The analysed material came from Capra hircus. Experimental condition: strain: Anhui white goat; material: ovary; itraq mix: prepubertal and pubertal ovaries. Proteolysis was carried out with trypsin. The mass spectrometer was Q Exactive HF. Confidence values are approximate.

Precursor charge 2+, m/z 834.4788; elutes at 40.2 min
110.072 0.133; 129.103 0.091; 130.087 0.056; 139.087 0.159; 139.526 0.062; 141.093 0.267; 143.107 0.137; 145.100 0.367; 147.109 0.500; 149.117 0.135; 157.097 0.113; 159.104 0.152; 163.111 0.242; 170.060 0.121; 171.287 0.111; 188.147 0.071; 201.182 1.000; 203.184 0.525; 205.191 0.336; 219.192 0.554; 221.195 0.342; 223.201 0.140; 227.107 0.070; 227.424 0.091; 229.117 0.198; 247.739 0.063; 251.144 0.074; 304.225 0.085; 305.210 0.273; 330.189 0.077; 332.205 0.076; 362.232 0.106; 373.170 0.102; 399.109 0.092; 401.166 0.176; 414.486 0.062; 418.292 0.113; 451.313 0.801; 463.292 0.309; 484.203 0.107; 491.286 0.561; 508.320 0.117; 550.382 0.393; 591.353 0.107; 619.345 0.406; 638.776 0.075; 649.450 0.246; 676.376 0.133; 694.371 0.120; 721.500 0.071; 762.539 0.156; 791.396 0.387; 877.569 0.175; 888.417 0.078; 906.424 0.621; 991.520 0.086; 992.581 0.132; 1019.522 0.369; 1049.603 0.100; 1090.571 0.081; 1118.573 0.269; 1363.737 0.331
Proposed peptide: (+304.21)-WQGN(+0.98)DIVVK(+304.21)
Probability: 0.99
PTMs: an iTRAQ 8-plex tag on the N-terminus, deamidation on N4 and an iTRAQ 8-plex tag on K9
Elemental formula: C62[13C]14H122N18[15N]2O21
Monoisotopic mass: 1666.9504 Da
Precursor mass error: -4.4 ppm
Matched intensity: 43%
Bond coverage: 8 of 8
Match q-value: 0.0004
Protein: Scaffold protein ILK (ILK, A0A8C2RIQ7)
Organism: Capra hircus
Observed mass: 1666.943 Da
Residues whose order the peaks leave open: none
Annotation:
305.210 whole tag
401.166 int GN(+0.98)DI
451.313 y1
463.292 a1
491.286 b1
550.382 y2
591.353 a2
619.345 b2
649.450 y3
676.376 b3
762.539 y4
791.396 b4
877.569 y5
888.417 b5-18
906.424 b5
992.581 y6
1019.522 b6
1049.603 y7
1090.571 a7
1118.573 b7